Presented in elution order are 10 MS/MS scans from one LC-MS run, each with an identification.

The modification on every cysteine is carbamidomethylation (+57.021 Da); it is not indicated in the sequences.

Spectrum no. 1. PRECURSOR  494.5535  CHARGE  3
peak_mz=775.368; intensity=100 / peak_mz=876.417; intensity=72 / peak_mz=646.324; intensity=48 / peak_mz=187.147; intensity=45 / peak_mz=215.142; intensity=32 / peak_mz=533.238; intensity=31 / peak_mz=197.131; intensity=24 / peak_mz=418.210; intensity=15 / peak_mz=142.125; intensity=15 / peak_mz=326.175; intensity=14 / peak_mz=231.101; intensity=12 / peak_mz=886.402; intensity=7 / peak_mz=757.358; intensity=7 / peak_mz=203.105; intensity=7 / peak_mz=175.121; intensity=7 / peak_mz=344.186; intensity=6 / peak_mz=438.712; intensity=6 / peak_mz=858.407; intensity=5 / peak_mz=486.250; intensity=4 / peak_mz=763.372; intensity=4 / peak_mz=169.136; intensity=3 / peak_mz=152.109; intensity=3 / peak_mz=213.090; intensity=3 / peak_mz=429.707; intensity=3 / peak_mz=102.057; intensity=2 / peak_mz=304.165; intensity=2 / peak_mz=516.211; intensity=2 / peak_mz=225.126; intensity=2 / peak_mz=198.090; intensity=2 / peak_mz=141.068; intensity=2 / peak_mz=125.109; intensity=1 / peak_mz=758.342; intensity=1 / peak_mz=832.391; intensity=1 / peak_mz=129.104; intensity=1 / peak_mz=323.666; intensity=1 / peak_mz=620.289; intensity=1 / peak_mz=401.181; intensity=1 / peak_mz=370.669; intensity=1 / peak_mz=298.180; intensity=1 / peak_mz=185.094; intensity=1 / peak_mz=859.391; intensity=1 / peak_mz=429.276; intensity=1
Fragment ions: y1 = 175.121, y3++ = 225.126, y10++ = 620.289, y6 = 763.372
Sequences that fit:
  [Gln->pyro-Glu]-QMTEM[Oxidation]VNAEHHR: very likely, 85%
Taxon: Carnobacterium maltaromaticum

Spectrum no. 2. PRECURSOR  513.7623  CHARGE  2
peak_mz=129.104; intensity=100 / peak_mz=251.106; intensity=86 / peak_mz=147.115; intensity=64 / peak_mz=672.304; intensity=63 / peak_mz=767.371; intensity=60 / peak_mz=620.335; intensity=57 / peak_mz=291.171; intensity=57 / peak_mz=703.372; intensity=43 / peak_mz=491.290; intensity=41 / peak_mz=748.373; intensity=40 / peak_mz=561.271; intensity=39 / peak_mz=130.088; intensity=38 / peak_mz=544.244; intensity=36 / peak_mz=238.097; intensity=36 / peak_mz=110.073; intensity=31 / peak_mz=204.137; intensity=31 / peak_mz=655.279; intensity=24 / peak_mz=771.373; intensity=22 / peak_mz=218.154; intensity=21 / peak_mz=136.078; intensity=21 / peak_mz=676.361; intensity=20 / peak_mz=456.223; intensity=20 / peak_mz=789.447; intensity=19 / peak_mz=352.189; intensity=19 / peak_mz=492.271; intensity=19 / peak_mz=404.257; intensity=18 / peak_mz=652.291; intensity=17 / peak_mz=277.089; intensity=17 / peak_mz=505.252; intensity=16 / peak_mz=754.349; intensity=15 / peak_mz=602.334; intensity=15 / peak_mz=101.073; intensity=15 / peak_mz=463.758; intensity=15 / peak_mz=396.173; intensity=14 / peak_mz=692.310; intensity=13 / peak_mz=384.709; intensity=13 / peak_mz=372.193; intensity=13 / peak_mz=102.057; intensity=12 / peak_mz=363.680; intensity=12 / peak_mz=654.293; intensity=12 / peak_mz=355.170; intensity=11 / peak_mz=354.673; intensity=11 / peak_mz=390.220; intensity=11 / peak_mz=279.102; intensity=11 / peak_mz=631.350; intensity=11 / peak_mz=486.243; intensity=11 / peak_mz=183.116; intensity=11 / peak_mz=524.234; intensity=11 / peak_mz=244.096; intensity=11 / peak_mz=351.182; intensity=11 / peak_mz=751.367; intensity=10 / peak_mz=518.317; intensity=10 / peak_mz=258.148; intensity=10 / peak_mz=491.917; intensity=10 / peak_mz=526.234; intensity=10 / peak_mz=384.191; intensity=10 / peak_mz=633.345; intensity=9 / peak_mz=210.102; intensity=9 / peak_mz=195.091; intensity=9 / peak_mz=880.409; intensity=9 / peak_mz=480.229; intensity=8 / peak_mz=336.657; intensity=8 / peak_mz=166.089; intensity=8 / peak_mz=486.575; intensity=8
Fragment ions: immonium Q = 101.073, immonium E = 102.057, immonium H = 110.073, y1-H2O = 129.104, y1-NH3 = 130.088, y1 = 147.115, y2-H2O = 258.148, y6++ = 384.709, b3 = 396.173, parent-NH3++ = 505.252, b4 = 524.234, y5 = 631.350, b5 = 652.291, b6 = 751.367, b7 = 880.409
Sequences that fit:
  [Gln->pyro-Glu]-QFHQQVEK: near certain, 99%
Taxon: Carnobacterium maltaromaticum
Likely also present: DYDDKGWK, 2+, precursor 513.74. Ions: b2 = 279.102, y3 = 390.220, y4 = 518.317, y5 = 633.345, y6 = 748.373

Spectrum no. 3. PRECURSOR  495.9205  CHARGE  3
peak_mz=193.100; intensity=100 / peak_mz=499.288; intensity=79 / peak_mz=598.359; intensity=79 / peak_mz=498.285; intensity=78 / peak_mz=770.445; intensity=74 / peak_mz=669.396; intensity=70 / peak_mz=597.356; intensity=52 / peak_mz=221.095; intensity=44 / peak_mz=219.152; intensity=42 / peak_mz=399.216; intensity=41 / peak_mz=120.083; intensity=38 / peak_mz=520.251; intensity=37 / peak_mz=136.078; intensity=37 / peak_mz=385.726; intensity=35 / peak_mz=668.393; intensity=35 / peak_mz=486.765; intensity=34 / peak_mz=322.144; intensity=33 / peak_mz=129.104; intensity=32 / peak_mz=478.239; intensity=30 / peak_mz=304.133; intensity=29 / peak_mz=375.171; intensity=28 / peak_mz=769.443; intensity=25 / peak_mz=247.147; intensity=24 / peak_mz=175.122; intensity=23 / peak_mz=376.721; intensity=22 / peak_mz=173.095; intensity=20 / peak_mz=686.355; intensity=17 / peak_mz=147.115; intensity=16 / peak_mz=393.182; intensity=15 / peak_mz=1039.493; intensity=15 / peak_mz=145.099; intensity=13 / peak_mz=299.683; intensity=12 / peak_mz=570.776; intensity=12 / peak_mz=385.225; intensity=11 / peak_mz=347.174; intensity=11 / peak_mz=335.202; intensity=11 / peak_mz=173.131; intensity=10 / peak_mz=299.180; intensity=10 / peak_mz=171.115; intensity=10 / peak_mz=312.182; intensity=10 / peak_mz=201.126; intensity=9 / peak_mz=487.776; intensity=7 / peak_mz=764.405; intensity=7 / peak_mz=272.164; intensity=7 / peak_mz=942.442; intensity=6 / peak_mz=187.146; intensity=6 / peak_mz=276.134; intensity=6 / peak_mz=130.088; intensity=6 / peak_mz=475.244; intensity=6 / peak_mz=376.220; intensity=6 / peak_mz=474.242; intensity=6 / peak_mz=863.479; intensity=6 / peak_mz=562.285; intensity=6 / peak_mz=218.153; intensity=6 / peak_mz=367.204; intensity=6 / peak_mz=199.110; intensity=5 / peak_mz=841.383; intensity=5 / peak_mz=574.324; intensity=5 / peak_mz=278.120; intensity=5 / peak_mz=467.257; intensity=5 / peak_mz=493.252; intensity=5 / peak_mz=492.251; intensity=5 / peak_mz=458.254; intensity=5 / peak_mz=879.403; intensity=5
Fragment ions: immonium F = 120.083, y1-H2O = 129.104, y1-NH3 = 130.088, y1 = 147.115, y2-NH3 = 201.126, y2 = 218.153, a2 = 219.152, b2 = 247.147, y9++ = 520.251, y10++ = 570.776, y8 = 942.442, y9 = 1039.493
Sequences that fit:
  VFVTPTENNHEAK: very likely, 90%
Taxon: Carnobacterium maltaromaticum

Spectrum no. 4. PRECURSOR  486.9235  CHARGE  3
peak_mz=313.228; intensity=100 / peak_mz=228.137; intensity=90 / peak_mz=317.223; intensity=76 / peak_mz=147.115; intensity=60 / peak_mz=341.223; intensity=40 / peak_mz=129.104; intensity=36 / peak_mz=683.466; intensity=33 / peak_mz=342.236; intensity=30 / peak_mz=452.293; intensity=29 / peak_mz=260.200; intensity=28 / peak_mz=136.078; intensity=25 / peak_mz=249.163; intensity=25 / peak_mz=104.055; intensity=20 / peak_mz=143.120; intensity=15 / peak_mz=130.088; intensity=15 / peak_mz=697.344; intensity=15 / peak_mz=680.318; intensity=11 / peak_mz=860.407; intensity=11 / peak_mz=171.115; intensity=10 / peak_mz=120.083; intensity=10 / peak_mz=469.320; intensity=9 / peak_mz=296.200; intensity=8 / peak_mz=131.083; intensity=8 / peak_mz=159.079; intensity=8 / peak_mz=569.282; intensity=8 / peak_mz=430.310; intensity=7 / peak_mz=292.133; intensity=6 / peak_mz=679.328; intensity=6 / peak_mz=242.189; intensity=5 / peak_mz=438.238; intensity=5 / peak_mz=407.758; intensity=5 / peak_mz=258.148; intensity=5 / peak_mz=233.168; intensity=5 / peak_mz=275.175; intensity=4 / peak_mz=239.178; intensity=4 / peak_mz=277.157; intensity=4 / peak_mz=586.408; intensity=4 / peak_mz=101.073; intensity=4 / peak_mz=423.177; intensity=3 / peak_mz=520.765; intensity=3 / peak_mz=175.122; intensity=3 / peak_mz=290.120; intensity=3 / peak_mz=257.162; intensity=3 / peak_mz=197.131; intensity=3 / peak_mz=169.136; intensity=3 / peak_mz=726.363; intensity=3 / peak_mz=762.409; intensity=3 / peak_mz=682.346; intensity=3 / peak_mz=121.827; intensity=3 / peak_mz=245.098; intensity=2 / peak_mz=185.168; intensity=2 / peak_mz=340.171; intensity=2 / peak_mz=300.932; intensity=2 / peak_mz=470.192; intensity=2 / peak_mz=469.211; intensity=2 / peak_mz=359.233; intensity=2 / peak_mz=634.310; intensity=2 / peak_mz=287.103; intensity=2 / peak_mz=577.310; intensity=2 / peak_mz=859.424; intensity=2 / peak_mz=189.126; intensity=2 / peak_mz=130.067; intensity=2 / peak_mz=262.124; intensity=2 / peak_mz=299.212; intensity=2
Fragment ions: immonium Q = 101.073, immonium F = 120.083, y1-H2O = 129.104, y1-NH3 = 130.088, a2 = 131.083, y1 = 147.115, b2 = 159.079, y2-H2O = 257.162, y2-NH3 = 258.148, y2 = 275.175, y9++ = 520.765, y10++ = 577.310, y6 = 726.363
Sequences that fit:
  SAFINTVHNAEQK: very likely, 90%

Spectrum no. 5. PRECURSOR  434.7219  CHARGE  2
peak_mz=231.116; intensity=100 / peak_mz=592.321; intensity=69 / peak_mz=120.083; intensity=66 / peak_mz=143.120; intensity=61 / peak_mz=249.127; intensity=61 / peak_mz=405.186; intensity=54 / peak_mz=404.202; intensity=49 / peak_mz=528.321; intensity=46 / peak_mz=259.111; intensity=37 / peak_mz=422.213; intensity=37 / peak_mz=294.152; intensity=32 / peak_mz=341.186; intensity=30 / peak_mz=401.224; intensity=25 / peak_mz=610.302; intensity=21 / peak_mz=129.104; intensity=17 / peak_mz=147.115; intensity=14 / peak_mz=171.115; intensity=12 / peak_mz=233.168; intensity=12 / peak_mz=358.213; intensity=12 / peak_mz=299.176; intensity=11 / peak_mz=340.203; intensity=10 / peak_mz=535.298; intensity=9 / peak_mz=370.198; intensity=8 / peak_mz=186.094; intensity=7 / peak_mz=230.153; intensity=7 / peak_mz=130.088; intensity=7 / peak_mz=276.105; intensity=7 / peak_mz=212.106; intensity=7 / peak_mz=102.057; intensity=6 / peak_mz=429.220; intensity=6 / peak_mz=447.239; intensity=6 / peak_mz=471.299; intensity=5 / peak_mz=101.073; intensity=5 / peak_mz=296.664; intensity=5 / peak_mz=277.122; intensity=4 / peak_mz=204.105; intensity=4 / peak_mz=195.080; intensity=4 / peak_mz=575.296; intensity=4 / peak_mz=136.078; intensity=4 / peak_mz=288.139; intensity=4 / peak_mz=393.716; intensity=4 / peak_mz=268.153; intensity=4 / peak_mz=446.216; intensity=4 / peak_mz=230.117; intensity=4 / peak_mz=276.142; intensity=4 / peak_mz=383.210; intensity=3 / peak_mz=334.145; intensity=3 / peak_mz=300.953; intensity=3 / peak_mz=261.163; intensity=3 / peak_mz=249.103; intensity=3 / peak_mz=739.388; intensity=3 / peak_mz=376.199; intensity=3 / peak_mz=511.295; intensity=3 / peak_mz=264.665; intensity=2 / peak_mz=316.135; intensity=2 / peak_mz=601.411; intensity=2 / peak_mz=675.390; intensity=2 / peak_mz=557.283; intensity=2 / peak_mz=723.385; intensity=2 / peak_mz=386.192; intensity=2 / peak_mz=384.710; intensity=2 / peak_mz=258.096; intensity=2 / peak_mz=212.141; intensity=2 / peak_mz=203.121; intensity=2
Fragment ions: immonium Q = 101.073, a1 = 102.057, immonium F = 120.083, y1-H2O = 129.104, y1-NH3 = 130.088, int GI-CO = 143.120, y1 = 147.115, int GI = 171.115, y2-CH4SO = 230.153, a2 = 249.127, b2-H2O = 259.111, y5-CH4SO++ = 264.665, y4++ = 268.153, int QM[Oxidation] = 276.105, y2-H2O = 276.142, b2 = 277.122, y2 = 294.152, y5++ = 296.664, int GIQ = 299.176, b3-H2O = 316.135, b3 = 334.145, y3-CH4SO = 358.213, y6++ = 370.198, y3-H2O = 404.202, y3-NH3 = 405.186, y3 = 422.213, b4-H2O = 429.220, int GIQM[Oxidation] = 446.216, y4-CH4SO = 471.299, y5-CH4SO = 528.321, y4 = 535.298, b5-H2O = 557.283, y5-NH3 = 575.296, y5 = 592.321, y6-CH4SO = 675.390, y6 = 739.388
Sequences that fit:
  EFGIQM[Oxidation]K: near certain, 99%

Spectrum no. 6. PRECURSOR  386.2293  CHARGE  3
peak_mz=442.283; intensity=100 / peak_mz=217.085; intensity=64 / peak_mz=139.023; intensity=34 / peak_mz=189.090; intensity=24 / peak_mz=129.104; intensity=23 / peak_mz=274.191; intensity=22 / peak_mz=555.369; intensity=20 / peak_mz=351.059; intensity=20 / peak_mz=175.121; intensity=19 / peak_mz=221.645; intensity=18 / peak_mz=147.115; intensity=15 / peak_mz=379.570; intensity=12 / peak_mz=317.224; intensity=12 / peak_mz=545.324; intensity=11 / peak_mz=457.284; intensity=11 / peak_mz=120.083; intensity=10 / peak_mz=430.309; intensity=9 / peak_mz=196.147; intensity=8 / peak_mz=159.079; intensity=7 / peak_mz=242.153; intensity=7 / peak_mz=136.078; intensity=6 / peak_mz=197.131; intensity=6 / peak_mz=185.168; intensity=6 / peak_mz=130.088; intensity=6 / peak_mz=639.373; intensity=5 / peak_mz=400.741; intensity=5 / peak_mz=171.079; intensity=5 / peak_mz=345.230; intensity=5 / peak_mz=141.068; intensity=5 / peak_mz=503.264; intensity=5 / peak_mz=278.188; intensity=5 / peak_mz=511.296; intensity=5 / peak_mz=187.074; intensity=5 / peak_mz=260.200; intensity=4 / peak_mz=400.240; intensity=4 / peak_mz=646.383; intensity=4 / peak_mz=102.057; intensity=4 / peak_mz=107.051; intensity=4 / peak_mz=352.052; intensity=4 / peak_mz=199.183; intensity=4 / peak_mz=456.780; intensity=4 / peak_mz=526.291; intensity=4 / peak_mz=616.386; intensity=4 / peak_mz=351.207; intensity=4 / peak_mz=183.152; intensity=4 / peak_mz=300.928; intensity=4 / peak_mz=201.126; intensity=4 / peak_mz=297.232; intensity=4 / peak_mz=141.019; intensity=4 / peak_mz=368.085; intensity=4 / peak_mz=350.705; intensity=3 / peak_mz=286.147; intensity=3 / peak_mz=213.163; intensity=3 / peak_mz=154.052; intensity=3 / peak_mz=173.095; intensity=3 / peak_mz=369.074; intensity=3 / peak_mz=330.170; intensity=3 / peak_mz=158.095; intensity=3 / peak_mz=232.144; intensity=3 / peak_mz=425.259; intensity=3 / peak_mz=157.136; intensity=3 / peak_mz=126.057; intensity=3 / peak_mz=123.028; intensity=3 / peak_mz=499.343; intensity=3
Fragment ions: immonium E = 102.057, y1-H2O = 129.104, y1-NH3 = 130.088, y1 = 147.115, a2 = 159.079, b2 = 187.074, y2 = 260.200, y3 = 317.224, y4 = 430.309, b5 = 511.296, y6 = 646.383
Sequences that fit:
  GEKPVTDLGIK: very likely, 90%
Taxon: Carnobacterium maltaromaticum

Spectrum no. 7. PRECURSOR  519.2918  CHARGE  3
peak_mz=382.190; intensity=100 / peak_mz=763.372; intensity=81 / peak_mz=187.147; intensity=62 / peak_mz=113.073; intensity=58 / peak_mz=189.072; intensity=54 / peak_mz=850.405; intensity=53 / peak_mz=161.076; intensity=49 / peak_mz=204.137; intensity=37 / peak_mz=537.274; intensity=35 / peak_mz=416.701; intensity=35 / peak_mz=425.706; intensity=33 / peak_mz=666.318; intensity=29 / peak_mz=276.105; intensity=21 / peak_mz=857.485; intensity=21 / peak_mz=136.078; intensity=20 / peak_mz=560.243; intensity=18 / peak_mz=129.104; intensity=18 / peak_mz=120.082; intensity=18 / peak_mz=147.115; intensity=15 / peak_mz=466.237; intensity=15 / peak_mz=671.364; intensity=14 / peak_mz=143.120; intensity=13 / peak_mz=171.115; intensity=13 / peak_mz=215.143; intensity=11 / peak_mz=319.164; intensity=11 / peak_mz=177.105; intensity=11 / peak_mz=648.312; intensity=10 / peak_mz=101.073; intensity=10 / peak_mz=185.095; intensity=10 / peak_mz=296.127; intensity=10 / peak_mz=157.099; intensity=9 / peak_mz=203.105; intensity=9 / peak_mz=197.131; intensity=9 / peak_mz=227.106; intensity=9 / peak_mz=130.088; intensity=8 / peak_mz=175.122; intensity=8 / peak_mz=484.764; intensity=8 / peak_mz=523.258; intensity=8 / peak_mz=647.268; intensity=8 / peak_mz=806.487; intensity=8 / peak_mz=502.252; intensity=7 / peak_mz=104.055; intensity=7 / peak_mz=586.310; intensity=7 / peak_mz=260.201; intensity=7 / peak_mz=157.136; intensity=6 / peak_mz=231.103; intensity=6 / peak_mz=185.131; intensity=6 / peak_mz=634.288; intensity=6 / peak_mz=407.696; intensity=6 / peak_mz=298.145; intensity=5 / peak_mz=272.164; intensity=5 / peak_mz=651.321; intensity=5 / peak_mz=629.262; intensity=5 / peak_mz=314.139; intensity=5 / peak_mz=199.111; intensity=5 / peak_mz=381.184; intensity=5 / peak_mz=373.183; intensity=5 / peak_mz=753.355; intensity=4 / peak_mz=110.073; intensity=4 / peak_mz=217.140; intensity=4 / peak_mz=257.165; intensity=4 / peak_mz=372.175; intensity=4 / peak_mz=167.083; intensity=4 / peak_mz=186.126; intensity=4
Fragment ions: immonium Q = 101.073, y1-H2O = 129.104, y1-NH3 = 130.088, y1 = 147.115, a2 = 187.147, b2-H2O = 197.131, b2 = 215.143, y2 = 260.201, b3 = 272.164, y8-NH3++ = 484.764, y10++ = 586.310, y12++ = 671.364, y7 = 857.485
Sequences that fit:
  TLGLADQPNEKEIK: very likely, 90%
Taxon: Carnobacterium maltaromaticum
Likely also present: GMSPEAFDGK, 2+, precursor 519.74. Ions: b2 = 189.072, y2 = 204.137, b3 = 276.105, y3 = 319.164, y4 = 466.237, y5 = 537.274, y6 = 666.318, y7 = 763.372, y8 = 850.405

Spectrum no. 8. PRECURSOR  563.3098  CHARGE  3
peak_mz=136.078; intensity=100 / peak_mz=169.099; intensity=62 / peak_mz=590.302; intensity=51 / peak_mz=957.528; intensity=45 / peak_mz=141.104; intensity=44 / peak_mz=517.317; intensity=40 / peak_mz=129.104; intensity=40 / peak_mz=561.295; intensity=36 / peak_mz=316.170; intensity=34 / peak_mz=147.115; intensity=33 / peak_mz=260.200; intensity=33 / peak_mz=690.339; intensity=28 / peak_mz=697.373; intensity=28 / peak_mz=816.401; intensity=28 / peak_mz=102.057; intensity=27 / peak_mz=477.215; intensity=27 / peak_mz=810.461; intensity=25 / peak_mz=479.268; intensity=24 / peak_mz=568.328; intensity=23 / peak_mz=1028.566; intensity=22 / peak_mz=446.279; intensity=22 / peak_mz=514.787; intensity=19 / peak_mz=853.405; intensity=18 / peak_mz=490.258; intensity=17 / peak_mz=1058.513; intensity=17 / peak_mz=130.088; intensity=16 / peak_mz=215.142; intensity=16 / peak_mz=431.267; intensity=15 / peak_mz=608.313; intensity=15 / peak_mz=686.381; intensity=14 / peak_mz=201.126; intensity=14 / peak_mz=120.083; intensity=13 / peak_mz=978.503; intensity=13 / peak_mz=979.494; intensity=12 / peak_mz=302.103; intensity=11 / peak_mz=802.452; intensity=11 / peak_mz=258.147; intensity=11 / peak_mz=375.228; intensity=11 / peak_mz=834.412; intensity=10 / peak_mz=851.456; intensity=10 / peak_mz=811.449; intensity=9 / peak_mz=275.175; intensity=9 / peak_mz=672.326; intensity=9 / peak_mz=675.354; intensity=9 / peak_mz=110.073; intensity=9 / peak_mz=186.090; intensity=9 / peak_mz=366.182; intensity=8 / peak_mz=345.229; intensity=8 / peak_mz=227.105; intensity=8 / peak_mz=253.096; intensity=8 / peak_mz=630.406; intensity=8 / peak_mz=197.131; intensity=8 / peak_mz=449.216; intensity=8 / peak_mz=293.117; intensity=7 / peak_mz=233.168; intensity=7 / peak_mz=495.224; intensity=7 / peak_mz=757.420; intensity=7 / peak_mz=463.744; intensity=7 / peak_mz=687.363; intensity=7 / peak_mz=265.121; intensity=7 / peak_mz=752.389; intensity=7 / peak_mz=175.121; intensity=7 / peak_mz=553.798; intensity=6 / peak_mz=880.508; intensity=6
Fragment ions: immonium E = 102.057, y1 = 175.121, y3 = 345.229, y4 = 446.279, y5 = 517.317, y6 = 630.406, b6 = 686.381, y13++ = 687.363, b7 = 757.420, y8 = 802.452, b10 = 1058.513
Sequences that fit:
  KVSELEAEGDIATGIR: very likely, 90%
Taxon: Carnobacterium maltaromaticum

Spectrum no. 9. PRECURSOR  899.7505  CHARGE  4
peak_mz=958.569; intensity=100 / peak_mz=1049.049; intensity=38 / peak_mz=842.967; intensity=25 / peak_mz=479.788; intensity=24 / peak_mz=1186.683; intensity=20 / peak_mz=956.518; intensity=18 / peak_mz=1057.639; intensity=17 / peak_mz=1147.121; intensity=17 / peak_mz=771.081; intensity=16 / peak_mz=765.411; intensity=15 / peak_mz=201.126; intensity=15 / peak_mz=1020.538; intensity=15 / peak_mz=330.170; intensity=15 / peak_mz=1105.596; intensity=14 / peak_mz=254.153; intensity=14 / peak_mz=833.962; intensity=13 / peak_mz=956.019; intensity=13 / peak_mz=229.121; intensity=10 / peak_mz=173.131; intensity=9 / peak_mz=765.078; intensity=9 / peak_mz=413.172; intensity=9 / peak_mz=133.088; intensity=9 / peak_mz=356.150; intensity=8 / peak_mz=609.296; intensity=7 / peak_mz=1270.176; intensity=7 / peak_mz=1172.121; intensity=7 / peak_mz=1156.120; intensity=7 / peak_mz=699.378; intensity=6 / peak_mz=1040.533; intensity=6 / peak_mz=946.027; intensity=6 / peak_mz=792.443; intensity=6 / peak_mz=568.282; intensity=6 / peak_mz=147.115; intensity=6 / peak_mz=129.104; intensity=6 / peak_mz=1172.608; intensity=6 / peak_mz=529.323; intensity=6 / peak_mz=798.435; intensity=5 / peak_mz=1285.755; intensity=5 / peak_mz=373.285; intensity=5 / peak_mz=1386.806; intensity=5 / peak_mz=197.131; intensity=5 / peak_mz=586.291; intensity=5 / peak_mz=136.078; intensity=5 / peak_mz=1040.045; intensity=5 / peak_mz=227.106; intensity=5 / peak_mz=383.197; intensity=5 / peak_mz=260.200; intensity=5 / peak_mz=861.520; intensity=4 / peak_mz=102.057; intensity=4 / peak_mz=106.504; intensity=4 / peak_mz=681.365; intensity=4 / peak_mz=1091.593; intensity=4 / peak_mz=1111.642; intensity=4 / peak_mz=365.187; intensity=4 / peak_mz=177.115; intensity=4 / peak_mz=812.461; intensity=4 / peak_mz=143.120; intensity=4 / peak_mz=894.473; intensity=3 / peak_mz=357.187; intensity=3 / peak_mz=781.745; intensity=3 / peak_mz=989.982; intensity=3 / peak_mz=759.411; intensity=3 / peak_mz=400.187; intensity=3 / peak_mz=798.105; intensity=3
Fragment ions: immonium E = 102.057, y1-H2O = 129.104, immonium Y = 136.078, y1 = 147.115, int TV-CO = 173.131, int PV = 197.131, int TV = 201.126, int PE = 227.106, int VE = 229.121, y2 = 260.200, int TVE = 330.170, int PEE = 356.150, y3 = 373.285, int PSNT = 400.187, int PEEG = 413.172, y9++ = 479.788, y10++ = 529.323, int PSNTSV = 586.291, b21+++ = 771.081, b14++ = 792.443, b15-H2O++ = 833.962, b15++ = 842.967, y8 = 861.520, b17++ = 956.019, b17++ 13C = 956.518, y9 = 958.569, b18++ = 1020.538, b19-H2O++ = 1040.045, b19-NH3++ = 1040.533, b19++ = 1049.049, y10 = 1057.639, b20++ = 1105.596, b10 = 1111.642, b21-H2O++ = 1147.121, b21++ = 1156.120, y11 = 1186.683, b23++ = 1270.176, y12 = 1285.755, y13 = 1386.806
Sequences that fit:
  KLVLNVGYSHPVEFTPEEGITVEVPSNTSVIIK: very likely, 90%

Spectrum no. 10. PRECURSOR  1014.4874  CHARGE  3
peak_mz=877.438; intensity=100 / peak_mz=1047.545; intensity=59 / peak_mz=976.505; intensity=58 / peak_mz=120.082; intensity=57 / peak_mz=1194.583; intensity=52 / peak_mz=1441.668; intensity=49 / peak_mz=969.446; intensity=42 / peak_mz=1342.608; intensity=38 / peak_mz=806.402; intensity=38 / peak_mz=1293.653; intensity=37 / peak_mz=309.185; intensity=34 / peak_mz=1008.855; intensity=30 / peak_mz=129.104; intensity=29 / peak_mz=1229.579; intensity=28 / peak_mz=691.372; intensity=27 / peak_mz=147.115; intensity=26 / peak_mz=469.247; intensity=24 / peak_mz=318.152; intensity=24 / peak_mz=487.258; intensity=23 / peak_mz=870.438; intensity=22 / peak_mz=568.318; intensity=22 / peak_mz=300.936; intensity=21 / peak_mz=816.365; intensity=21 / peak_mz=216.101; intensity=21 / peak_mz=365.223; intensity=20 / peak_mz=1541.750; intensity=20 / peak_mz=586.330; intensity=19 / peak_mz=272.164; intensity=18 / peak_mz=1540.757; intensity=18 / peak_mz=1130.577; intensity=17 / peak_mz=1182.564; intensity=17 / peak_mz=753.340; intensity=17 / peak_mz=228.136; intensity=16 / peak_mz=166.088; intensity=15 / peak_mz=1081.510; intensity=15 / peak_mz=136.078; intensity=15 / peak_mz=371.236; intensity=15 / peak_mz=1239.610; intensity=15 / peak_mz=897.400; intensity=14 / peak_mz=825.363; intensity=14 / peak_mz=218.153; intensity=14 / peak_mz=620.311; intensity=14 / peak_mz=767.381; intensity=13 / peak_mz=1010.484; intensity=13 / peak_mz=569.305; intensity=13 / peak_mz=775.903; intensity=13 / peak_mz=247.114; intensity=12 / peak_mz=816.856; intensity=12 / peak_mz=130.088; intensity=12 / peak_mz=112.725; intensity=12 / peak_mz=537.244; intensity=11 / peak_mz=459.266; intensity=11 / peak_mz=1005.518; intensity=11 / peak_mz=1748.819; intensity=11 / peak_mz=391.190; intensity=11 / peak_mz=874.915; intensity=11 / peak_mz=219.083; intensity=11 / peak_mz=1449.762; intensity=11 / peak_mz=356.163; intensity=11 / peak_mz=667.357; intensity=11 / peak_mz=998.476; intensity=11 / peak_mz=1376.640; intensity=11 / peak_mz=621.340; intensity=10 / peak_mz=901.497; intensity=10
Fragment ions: immonium F = 120.082, y1-H2O = 129.104, y1-NH3 = 130.088, immonium Y = 136.078, y1 = 147.115, int TN = 216.101, int M[Oxidation]A = 219.083, int VM[Oxidation] = 247.114, int VM[Oxidation]A = 318.152, int PYFE = 537.244, b5 = 620.311, y6 = 691.372, b12++ = 753.340, b6 = 767.381, y7 = 806.402, b14-H2O++ = 816.365, b14-NH3++ = 816.856, b14++ = 825.363, b15++ = 874.915, y8 = 877.438, b8 = 969.446, y9 = 976.505, y10 = 1047.545, y11-CH4SO = 1130.577, y11 = 1194.583, b10 = 1229.579, y12 = 1293.653, y24++ = 1342.608, b11 = 1376.640, y14 = 1449.762, b15 = 1748.819
Sequences that fit:
  KQTFDFSDPYFESGVVM[Oxidation]AVADTNDTIK: near certain, 99%
Taxon: Carnobacterium maltaromaticum

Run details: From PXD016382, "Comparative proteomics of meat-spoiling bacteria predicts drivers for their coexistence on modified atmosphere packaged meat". Sample details: material: bacterial cells; medium: meat simulation medium; time: exponential growth phase. The sample was digested using trypsin. These are HCD spectra acquired on Q Exactive HF-X.